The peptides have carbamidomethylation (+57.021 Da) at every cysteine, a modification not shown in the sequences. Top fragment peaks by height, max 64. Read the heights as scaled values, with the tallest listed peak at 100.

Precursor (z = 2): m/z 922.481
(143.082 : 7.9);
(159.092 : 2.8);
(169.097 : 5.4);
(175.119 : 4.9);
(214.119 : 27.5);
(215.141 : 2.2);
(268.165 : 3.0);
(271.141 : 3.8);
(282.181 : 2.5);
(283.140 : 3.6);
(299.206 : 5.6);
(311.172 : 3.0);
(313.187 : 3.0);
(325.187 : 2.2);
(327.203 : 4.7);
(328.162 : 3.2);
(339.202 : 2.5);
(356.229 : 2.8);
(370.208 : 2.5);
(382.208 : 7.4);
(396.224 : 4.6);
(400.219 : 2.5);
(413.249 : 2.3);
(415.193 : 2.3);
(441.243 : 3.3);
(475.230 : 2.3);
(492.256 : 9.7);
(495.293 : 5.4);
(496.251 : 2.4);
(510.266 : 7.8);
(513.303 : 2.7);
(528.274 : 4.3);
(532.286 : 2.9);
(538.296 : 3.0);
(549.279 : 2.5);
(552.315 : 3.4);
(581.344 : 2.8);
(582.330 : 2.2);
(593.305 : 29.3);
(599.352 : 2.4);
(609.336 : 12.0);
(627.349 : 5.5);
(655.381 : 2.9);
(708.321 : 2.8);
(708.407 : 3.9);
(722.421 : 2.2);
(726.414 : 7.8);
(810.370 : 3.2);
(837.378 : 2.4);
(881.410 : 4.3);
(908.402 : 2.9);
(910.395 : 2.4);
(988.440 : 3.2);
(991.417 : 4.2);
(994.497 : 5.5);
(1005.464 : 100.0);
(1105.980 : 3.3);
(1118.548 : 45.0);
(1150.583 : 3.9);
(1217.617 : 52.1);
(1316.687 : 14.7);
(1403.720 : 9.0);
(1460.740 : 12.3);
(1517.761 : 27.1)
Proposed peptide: AAALGGSVVLPAEDTPYGR
Confidence: 99%
Other candidates: nothing close
Molecular formula: C81H130N22O27; Calculated monoisotopic mass: 1842.9476 Da; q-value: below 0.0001; From protein: Hydroxylase (FRAAL0383, Q0RTN9); Position in protein: 220-238; Precursor neutral mass: 1842.947 Da; Residues the ladder does not order: P11-A12, E13-D14, P16-G18
Fragment annotation:
175.119 → y1
492.256 → y4
593.305 → y5
837.378 → y7
1005.464 → y9
1118.548 → y10
1217.617 → y11
1316.687 → y12
1403.720 → y13
1460.740 → y14
1517.761 → y15
143.082 → b2
214.119 → b3
327.203 → b4
441.243 → b6
528.274 → b7
627.349 → b8
726.414 → b9
475.230 → y4-17
988.440 → y9-17
510.266 → b7-18
609.336 → b8-18
708.407 → b9-18
299.206 → a4
413.249 → a6
599.352 → a8
169.097 → PA internal
282.181 → LPA internal
313.187 → AALG internal

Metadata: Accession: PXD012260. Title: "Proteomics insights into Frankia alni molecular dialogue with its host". Biological source: Frankia alni ACN14a. Conditions of this sample: strain: ACN14a. Enzyme: trypsin. Recorded on Q Exactive.